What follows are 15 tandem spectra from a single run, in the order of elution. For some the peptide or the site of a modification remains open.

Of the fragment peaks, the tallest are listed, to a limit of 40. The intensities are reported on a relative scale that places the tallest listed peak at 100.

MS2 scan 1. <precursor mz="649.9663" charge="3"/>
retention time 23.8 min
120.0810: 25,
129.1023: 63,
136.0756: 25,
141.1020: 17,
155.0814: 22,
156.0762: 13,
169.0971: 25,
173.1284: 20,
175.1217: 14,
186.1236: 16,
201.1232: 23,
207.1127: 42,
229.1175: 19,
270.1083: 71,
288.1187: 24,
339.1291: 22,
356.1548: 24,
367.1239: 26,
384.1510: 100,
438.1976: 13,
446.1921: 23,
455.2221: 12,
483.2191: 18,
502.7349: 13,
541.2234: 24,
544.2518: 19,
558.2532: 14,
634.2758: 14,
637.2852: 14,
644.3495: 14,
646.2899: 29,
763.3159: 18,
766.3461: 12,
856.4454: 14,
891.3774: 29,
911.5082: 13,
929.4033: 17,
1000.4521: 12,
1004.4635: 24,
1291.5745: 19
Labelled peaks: 558.2532: y6, 229.1175: b2 +VE, 634.2758: b5 +MHH, 763.3159: b6 +E, 891.3774: b7 +Q, 446.1921: b7^2, 1004.4635: b8 +L, 502.7349: b8^2, 1291.5745: b11 +TEG, 646.2899: b11^2, 541.2234: y6-17, 544.2518: b9-18^2, 637.2852: b11-18^2, 201.1232: a2, 270.1083: internal PGD, 288.1187: internal TEG, 384.1510: internal PGDN, 483.2191: internal PGDNV
Rank 1: VEMHHEQLTEGVPGDNVG (0.90)
Modified residues: none | Precursor mass error: -1.1 ppm | Intensity explained: 52% | Cleavages seen: 7 of 17 | Observed mass: 1946.877 Da

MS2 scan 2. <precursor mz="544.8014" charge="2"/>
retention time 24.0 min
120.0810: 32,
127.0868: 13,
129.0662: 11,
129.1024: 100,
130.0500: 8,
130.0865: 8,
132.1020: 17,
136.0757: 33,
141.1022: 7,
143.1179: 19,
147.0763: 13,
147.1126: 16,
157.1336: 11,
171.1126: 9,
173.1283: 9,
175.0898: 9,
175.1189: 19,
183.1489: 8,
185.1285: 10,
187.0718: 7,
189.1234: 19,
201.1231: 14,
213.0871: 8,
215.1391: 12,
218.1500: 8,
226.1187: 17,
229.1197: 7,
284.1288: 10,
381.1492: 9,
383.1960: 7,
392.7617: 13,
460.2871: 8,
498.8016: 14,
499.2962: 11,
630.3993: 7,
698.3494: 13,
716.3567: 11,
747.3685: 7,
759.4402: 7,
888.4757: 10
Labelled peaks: 132.1020: y1 +L, 189.1234: y2 +G, 716.3567: b8, 171.1126: y2-18, 226.1187: b3-18, 698.3494: b8-18
Rank 1: AATKDAGTIAGL (0.85)
Modified residues: none | Precursor mass error: +0.8 ppm | Intensity explained: 15% | Cleavages seen: 3 of 11 | Observed mass: 1087.588 Da

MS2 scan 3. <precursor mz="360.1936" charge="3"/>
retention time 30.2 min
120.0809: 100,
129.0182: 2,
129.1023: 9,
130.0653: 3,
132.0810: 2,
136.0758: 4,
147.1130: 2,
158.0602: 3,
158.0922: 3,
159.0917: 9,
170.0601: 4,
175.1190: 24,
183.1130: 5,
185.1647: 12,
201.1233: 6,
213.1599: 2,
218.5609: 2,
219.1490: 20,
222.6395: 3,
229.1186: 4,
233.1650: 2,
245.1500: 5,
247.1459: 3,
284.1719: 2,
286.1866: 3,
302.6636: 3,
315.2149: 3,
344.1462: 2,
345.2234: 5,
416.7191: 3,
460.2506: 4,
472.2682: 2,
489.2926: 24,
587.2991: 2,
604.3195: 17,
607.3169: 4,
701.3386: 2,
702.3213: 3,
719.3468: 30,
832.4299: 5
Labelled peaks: 175.1190: y1 +R, 489.2926: y3 +WK, 245.1500: y3^2, 604.3195: y4 +D, 302.6636: y4^2, 719.3468: y5 +D, 832.4299: y6 +L, 416.7191: y6^2, 247.1459: b2 +FV, 158.0922: y1-17, 286.1866: y2-17, 472.2682: y3-17, 587.2991: y4-17, 701.3386: y5-18, 702.3213: y5-17, 219.1490: a2, 185.1647: internal VL-28, 201.1233: internal LD-28, 213.1599: internal VL, 229.1186: internal LD, 344.1462: internal LDD, 120.0809: imm. F, 159.0917: imm. W
Rank 1: FVLDDWKR (0.99)
Modified residues: none | Precursor mass error: -1.6 ppm | Intensity explained: 83% | Cleavages seen: 5 of 7 | Observed mass: 1077.559 Da

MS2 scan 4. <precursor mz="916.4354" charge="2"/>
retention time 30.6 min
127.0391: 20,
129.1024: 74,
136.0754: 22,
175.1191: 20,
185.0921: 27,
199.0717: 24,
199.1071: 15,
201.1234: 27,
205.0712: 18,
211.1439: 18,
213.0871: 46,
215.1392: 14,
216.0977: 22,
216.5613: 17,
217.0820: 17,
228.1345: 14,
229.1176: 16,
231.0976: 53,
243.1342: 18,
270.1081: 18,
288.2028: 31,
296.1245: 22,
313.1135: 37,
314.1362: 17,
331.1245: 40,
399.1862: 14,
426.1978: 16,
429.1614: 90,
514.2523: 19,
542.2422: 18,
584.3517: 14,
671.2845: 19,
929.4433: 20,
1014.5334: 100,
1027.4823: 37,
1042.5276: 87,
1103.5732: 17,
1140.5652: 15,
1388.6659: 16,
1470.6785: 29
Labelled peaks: 1388.6659: y13, 331.1245: b4, 929.4433: b10, 1042.5276: b11 +L, 1470.6785: b15, 231.0976: y2-18, 313.1135: b4-18, 426.1978: b5-18, 1014.5334: a11, 296.1245: internal PSE-18, 314.1362: internal PSE, 429.1614: internal PSED, 542.2422: internal PSEDL, 671.2845: internal PSEDLE
Rank 1: GGSEIGTNRGLPSEDLET (0.90)
Modified residues: none | Precursor mass error: -1.8 ppm | Intensity explained: 49% | Cleavages seen: 5 of 17 | Observed mass: 1830.856 Da

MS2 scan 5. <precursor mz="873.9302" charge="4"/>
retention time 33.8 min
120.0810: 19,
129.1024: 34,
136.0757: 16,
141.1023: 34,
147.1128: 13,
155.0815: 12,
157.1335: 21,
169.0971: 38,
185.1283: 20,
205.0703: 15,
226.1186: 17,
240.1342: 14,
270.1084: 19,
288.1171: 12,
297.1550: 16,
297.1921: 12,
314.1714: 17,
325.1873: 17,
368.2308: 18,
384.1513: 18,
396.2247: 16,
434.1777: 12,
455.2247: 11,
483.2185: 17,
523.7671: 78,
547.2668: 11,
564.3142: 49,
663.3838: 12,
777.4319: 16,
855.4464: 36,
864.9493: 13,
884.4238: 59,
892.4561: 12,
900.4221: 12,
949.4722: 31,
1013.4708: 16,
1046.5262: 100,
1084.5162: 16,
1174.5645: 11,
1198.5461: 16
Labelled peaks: 147.1128: y1 +K, 564.3142: y5, 663.3838: y6 +V, 777.4319: y7 +N, 892.4561: y8 +D, 949.4722: y9 +G, 1046.5262: y10 +P, 523.7671: y10^2, 169.0971: b2 +AP, 240.1342: b3 +A, 297.1550: b4 +G, 396.2247: b5 +V, 1174.5645: b22^2, 129.1024: y1-18, 141.1023: a2, 368.2308: a5, 155.0815: internal PG, 226.1186: internal PAG, 270.1084: internal PGD, 288.1171: internal TEG, 325.1873: internal PAGV, 384.1513: internal PGDN, 483.2185: internal PGDNV, 120.0810: imm. F
Rank 1: APAGVTTEVKSVEM(ox)HHEQLTEGVPGDNVGFNVK (0.90)
Modified residues: oxidation on M14 | Precursor mass error: -2.1 ppm | Intensity explained: 67% | Cleavages seen: 12 of 32 | Observed mass: 3491.692 Da

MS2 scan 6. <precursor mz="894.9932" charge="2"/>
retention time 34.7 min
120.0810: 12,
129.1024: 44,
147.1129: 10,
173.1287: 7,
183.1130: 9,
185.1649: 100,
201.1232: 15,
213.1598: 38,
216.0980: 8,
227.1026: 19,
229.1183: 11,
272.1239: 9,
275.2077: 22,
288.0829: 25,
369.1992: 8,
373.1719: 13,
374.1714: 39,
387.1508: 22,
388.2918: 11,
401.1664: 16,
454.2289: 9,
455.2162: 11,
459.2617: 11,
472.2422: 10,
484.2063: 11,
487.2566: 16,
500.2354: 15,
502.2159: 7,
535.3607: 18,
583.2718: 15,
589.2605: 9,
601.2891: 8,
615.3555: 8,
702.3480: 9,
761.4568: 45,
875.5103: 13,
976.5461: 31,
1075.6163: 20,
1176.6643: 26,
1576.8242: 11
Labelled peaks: 147.1129: y1 +K, 275.2077: y2 +K, 388.2918: y3 +I, 535.3607: y4 +F, 761.4568: y6 +PE, 976.5461: y8 +TN, 1075.6163: y9 +V, 1176.6643: y10 +T, 1576.8242: y14, 213.1598: b2 +IV, 500.2354: b5 +GDD, 129.1024: y1-18, 185.1649: a2, 472.2422: a5, 173.1287: internal TV-28, 183.1130: internal TV-18, 201.1232: internal TV, 216.0980: internal TN, 227.1026: internal PE, 229.1183: internal DL, 272.1239: internal VGD, 288.0829: internal GDD, 374.1714: internal PEF, 387.1508: internal VGDD, 401.1664: internal GDDL, 487.2566: internal PEFI, 120.0810: imm. F
Rank 1: IVGDDLTVTNPEFIKK (0.99)
Modified residues: none | Precursor mass error: +2.8 ppm | Intensity explained: 82% | Cleavages seen: 10 of 15 | Observed mass: 1787.972 Da

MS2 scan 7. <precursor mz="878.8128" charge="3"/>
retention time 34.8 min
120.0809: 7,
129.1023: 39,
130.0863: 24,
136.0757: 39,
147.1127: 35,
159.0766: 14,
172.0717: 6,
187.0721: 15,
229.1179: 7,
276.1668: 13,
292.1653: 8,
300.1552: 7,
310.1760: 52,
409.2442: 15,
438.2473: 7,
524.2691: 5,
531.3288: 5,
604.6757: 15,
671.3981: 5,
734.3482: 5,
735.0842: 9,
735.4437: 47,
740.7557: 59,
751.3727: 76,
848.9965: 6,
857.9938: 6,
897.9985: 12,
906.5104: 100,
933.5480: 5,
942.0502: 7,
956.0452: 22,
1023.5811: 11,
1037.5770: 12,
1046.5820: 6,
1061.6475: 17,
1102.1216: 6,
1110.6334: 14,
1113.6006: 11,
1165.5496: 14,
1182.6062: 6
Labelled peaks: 147.1127: y1 +K, 310.1760: y2 +Y, 409.2442: y3 +V, 524.2691: y4 +D, 671.3981: y11^2, 735.4437: y12^2 +K, 1110.6334: y19^2, 187.0721: b2 +DA, 300.1552: b3 +I, 1165.5496: b11, 1113.6006: b20^2, 129.1023: y1-18, 130.0863: y1-17, 292.1653: y2-18, 1102.1216: y19-17^2, 159.0766: a2, 438.2473: internal PPSR, 136.0757: imm. Y
Rank 1: DAIDPPSRPTDKPLRLPLQDVYK (0.90)
Modified residues: none | Precursor mass error: -0.4 ppm | Intensity explained: 46% | Cleavages seen: 9 of 22 | Observed mass: 2633.417 Da

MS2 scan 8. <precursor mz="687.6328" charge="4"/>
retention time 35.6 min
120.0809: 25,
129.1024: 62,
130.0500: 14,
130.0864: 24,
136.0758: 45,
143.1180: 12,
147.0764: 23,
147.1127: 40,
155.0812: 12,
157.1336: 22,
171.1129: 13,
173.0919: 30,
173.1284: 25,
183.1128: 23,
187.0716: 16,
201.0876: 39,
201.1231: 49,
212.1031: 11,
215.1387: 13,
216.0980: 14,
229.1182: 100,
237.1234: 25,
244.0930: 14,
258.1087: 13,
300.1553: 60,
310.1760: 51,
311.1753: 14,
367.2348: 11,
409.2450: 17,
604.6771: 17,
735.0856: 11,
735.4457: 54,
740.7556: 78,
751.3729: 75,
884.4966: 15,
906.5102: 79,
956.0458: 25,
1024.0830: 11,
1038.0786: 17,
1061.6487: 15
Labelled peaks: 147.1127: y1 +K, 310.1760: y2 +Y, 409.2450: y3 +V, 735.4457: y12^2, 740.7556: y19^3, 229.1182: b2 +ID, 300.1553: b3 +A, 129.1024: y1-18, 130.0864: y1-17, 147.0764: y2-17^2, 201.1231: a2, 187.0716: internal DA, 216.0980: internal QD-28, 244.0930: internal QD, 136.0758: imm. Y
Rank 1: IDAIDPPSRPTDKPLRLPLQDVYK (0.90)
Modified residues: none | Precursor mass error: +0.1 ppm | Intensity explained: 53% | Cleavages seen: 7 of 23 | Observed mass: 2746.502 Da

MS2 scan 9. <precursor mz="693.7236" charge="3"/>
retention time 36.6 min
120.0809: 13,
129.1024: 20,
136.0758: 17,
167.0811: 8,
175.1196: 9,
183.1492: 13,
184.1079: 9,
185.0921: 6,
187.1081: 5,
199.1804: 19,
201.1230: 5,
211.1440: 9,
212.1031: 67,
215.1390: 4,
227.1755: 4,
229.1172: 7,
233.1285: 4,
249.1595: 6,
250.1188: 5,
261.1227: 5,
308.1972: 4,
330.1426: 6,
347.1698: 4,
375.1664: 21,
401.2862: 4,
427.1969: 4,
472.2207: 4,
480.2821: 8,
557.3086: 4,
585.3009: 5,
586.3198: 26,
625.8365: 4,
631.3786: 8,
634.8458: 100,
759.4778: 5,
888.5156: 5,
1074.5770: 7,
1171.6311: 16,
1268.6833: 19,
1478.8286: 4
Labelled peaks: 175.1196: y1 +R, 401.2862: y3 +IL, 631.3786: y5 +TE, 759.4778: y6 +K, 888.5156: y7 +E, 1074.5770: y9 +GE, 1171.6311: y10 +P, 586.3198: y10^2, 1268.6833: y11 +P, 634.8458: y11^2, 1478.8286: y13 +PL, 227.1755: b2 +II, 625.8365: y11-18^2, 199.1804: a2, 183.1492: internal IP-28, 184.1079: internal PN-28, 211.1440: internal IP, 212.1031: internal PN, 233.1285: internal YP-28, 261.1227: internal YP, 308.1972: internal PLP, 375.1664: internal PNY, 472.2207: internal PNYP, 585.3009: internal PNYPL, 136.0758: imm. Y
Rank 1: IIPNYPLPPGEEKTEILR (0.99)
Modified residues: none | Precursor mass error: +3.7 ppm | Intensity explained: 79% | Cleavages seen: 10 of 17 | Observed mass: 2078.149 Da

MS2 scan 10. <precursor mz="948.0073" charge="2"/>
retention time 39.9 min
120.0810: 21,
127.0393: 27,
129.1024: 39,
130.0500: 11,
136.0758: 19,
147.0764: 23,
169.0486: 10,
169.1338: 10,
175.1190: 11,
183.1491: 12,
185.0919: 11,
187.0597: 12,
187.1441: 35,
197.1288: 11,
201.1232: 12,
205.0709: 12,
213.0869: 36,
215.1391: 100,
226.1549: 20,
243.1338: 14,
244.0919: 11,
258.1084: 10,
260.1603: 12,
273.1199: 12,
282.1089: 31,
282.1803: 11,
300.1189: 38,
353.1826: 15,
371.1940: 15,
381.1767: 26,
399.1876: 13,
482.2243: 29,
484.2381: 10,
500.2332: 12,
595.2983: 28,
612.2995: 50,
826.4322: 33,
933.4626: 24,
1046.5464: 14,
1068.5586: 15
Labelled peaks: 826.4322: y7, 1068.5586: y9 +IE, 215.1391: b2 +TL, 197.1288: b2-18, 595.2983: b6-18, 187.1441: a2, 282.1089: internal PDS-18, 300.1189: internal PDS, 399.1876: internal PDSV, 484.2381: internal EPKE, 500.2332: internal PDSVT, 612.2995: internal PKEEQ
Rank 1: TLPDSVTIIEPKEEQPV (0.60)
Observed mass: 1894.000 Da

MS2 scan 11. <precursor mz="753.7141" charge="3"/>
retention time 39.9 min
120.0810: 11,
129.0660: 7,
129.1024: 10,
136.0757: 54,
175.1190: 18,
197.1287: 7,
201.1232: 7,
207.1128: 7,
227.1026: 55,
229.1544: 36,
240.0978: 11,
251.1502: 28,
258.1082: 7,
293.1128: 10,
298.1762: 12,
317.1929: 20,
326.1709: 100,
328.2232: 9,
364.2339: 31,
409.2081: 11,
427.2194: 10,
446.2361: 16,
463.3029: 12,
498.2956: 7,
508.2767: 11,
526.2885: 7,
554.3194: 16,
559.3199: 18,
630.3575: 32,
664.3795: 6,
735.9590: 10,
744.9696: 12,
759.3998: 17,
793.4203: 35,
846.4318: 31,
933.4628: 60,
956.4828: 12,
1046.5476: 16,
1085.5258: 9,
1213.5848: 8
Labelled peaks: 175.1190: y1 +R, 317.1929: y3 +AA, 446.2361: y4 +E, 559.3199: y5 +L, 630.3575: y6 +A, 759.3998: y7 +E, 846.4318: y8 +S, 933.4628: y9 +S, 1046.5476: y10 +L, 251.1502: b2 +IH, 364.2339: b3 +L, 463.3029: b4 +V, 664.3795: b6 +SN, 793.4203: b7 +E, 956.4828: b8 +Y, 1085.5258: b9 +E, 1213.5848: b10 +Q, 201.1232: internal LS, 240.0978: internal EQ-18, 258.1082: internal EQ, 293.1128: internal EY, 136.0757: imm. Y
Rank 1: IHLVSNEYEQLSSEALEAAR (0.99)
Modified residues: none | Precursor mass error: +1.1 ppm | Intensity explained: 57% | Cleavages seen: 16 of 19 | Observed mass: 2258.120 Da

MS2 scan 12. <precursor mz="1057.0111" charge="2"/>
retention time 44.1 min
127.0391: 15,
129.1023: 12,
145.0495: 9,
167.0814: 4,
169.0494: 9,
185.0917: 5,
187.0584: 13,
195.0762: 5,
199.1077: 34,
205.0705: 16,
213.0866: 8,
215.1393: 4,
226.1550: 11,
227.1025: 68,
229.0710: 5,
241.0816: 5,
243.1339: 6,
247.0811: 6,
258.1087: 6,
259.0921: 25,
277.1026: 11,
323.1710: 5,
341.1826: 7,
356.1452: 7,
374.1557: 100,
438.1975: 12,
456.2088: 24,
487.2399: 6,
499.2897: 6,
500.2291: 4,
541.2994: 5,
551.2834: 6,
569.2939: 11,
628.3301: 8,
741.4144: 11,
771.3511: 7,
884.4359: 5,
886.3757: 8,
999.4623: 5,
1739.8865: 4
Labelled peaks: 277.1026: y2 +EE, 374.1557: y3 +P, 487.2399: y4 +I, 213.0866: b2 +(fo)-SP, 341.1826: b3 +K, 456.2088: b4 +D, 569.2939: b5 +I, 771.3511: b7 +SD, 886.3757: b8 +D, 999.4623: b9 +I, 259.0921: y2-18, 356.1452: y3-18, 195.0762: b2-18, 323.1710: b3-18, 438.1975: b4-18, 551.2834: b5-18, 185.0917: a2, 541.2994: a5, 199.1077: internal PE-28, 215.1393: internal EI-28, 226.1550: internal PK, 227.1025: internal PE, 243.1339: internal EI, 258.1087: internal AGE
Rank 1: (fo)-SPKDISDDIKAGEIEIPEE (0.90)
Modified residues: formylation on the N-terminus | Precursor mass error: -1.6 ppm | Intensity explained: 75% | Cleavages seen: 10 of 18 | Observed mass: 2112.008 Da

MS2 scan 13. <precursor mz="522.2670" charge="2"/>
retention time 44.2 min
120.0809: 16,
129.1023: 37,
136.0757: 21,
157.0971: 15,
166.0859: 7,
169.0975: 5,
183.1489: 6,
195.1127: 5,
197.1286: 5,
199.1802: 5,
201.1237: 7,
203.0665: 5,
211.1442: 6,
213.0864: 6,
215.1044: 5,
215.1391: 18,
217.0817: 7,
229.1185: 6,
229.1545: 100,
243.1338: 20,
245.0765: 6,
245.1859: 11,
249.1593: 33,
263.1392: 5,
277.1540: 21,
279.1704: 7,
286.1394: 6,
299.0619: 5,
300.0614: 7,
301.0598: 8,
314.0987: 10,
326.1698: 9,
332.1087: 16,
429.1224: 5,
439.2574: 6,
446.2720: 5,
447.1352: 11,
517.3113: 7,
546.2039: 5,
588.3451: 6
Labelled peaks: 229.1545: y2 +PL, 157.0971: b2 +GV, 211.1442: y2-18, 439.2574: y4-18, 129.1023: a2, 314.0987: internal DSE-18, 326.1698: internal DLP, 332.1087: internal DSE, 447.1352: internal DSED
Rank 1: GVVDSEDLPL (0.50)
Observed mass: 1042.519 Da

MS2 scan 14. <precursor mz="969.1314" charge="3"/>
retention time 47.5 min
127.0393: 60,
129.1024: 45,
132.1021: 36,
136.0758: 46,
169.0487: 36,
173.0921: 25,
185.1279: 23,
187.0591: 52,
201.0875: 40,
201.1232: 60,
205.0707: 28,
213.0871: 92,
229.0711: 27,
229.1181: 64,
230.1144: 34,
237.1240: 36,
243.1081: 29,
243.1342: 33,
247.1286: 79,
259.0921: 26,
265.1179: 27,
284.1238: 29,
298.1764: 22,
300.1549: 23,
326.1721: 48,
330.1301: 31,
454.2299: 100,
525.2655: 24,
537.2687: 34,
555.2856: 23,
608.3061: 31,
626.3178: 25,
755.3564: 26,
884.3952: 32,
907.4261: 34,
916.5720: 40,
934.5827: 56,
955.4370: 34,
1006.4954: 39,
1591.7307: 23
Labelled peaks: 132.1021: y1 +L, 247.1286: y2 +D, 907.4261: b9, 1006.4954: b10 +V, 1591.7307: b17, 229.1181: y2-18, 243.1081: internal AGN, 284.1238: internal APD, 300.1549: internal ALD, 326.1721: internal PDI, 330.1301: internal AEE, 454.2299: internal PDIQ, 626.3178: internal PDIQTA, 136.0758: imm. Y
Rank 1: KTYGQSAGNVGDEGGVAPDIQTAEEALDL (0.60)
Observed mass: 2904.372 Da

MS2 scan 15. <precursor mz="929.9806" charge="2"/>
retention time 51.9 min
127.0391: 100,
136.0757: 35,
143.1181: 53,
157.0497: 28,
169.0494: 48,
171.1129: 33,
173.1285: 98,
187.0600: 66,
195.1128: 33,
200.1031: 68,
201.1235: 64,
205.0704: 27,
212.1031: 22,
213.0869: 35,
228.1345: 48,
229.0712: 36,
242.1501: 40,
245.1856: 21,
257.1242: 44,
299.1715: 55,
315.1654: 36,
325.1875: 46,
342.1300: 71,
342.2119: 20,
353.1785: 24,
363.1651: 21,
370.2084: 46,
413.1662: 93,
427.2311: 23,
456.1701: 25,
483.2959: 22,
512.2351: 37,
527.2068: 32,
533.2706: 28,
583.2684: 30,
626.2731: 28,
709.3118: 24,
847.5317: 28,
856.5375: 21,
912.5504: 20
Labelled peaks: nothing assigned
Rank 1: unidentified
Observed mass: 1857.947 Da

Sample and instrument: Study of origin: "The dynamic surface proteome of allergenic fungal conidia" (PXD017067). Sample conditions: organism: Alternaria alternata; material: resting conidia. enzyme=trypsin. The experiment used Q Exactive as its mass spectrometer.